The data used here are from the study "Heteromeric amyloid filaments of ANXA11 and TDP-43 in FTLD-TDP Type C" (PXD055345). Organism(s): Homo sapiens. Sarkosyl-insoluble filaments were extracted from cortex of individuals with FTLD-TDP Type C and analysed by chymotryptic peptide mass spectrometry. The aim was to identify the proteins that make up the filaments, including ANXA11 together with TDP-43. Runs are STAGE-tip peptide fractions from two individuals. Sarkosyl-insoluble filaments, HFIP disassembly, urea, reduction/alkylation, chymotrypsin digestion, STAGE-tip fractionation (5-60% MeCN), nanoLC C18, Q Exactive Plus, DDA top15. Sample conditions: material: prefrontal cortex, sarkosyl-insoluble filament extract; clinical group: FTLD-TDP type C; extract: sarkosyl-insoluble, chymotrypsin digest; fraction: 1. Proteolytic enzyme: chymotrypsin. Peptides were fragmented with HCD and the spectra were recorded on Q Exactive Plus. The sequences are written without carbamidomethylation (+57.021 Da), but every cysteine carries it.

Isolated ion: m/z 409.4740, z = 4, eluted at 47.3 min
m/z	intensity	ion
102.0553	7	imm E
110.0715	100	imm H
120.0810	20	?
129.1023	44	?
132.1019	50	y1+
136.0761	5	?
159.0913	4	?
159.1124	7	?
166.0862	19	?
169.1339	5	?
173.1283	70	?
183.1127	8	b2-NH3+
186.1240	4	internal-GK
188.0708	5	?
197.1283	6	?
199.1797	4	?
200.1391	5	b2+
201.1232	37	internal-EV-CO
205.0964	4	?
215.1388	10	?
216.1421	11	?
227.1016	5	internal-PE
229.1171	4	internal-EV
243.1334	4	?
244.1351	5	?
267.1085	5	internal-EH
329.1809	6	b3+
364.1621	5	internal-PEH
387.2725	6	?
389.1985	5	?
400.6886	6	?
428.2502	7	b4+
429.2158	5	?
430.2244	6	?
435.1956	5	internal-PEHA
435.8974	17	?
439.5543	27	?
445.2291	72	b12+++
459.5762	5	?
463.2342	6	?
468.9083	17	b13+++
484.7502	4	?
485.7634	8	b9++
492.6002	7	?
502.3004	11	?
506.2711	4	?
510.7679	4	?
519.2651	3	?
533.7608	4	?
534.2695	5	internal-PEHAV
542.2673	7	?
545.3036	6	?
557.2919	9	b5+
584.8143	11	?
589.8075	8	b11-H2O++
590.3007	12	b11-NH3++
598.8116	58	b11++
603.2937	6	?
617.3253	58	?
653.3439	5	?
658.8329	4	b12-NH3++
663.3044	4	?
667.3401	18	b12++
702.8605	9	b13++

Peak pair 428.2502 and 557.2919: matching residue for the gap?
The spacing comes out at 129.0417. That corresponds to glutamate (E), residue mass 129.0426.

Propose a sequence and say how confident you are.
KAEVEGKDLPEHAVL
Confidence: very high

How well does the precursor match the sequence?
The theoretical m/z is 409.4742, which gives an error of -0.4 ppm.

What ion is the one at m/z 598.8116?
m/z 598.8116 = b11++; the first 11 residues (KAEVEGKDLPE), charge 2+.